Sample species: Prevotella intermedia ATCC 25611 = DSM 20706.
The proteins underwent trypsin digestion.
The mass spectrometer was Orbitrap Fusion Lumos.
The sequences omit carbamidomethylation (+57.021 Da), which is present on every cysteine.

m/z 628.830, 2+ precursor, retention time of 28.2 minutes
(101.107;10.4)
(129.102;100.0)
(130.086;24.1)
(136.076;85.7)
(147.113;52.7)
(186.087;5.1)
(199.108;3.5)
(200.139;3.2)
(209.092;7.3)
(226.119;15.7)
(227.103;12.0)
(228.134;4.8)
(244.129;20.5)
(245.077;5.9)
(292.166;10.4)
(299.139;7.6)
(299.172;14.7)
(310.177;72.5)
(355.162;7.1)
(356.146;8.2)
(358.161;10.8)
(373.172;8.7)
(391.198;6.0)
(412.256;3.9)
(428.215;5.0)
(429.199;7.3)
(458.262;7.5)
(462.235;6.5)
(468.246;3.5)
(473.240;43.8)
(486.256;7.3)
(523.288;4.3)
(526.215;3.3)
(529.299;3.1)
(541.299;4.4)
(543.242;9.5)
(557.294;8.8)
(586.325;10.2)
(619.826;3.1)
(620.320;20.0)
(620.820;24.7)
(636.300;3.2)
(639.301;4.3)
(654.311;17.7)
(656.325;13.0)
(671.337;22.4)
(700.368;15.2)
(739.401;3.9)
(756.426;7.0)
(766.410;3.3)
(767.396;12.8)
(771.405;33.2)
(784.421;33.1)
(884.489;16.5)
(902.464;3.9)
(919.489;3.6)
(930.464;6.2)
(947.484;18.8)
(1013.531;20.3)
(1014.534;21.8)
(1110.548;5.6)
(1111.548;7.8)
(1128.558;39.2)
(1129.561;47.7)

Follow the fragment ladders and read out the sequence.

A precursor at m/z 628.830 with charge 2+ means a neutral mass of 1255.645 Da.

Starting from water plus a proton (19.018), the y series reads from the C-terminus:
y1 147.113: +128.095 = K
y2 310.177: +163.064 = Y
y3 473.240: +163.063 = Y
y4 586.325: +113.085 = L/I
y5 700.368: +114.043 = N
y6 771.405: +71.037 = A
y7 884.489: +113.084 = L/I
y8 1013.531: +129.042 = E
y9 1128.558: +115.027 = D
Last y -> MH+ (whole peptide): 128.09 = K

Series: b; read from: N-terminus; start: a proton (1.007):
b2 244.129: +243.122 = a gap that fits D + K, or R + S (order open)
b3 373.172: +129.043 = E
b4 486.256: +113.084 = L/I
b5 557.294: +71.038 = A
b6 671.337: +114.043 = N
b7 784.421: +113.084 = L/I
b8 947.484: +163.063 = Y
b9 1110.548: +163.064 = Y
MH+ less water exceeds the last b ion by 128.09, corresponding to K

The spectrum matches KDELANIYYK, whose calculated mass is 1255.645 Da. The mass differences alone cannot distinguish L from I.

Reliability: very strong
Fragment assignments: 101.11 a(1) | 129.10 y(1)-H2O | 130.09 y(1)-NH3 | 136.08 immonium Y | 147.11 y(1) | 186.09 int. AN | 200.14 int. NI-CO | 226.12 b(2)-H2O | 227.10 b(2)-NH3 | 228.13 int. NI | 244.13 b(2) | 245.08 int. DE | 292.17 y(2)-H2O | 299.17 int. LAN | 310.18 y(2) | 355.16 b(3)-H2O | 356.15 b(3)-NH3 | 358.16 int. DEL | 373.17 b(3) | 391.20 int. NIY | 412.26 int. LANI | 428.22 int. ELAN | 429.20 int. DELA | 458.26 a(4) | 462.24 int. ANIY | 468.25 b(4)-H2O | 473.24 y(3) | 486.26 b(4) | 529.30 a(5) | 557.29 b(5) | 586.33 y(4) | 619.83 prec-H2O 2+ | 620.32 prec-NH3 2+ | 620.82 prec-NH3 2+ isotope | 654.31 b(6)-NH3 | 671.34 b(6) | 700.37 y(5) | 756.43 a(7) | 766.41 b(7)-H2O | 767.40 b(7)-NH3 | 771.41 y(6) | 784.42 b(7) | 884.49 y(7) | 919.49 a(8) | 930.46 b(8)-NH3 | 947.48 b(8) | 1013.53 y(8) | 1014.53 y(8) isotope | 1110.55 b(9) | 1128.56 y(9) | 1129.56 y(9) isotope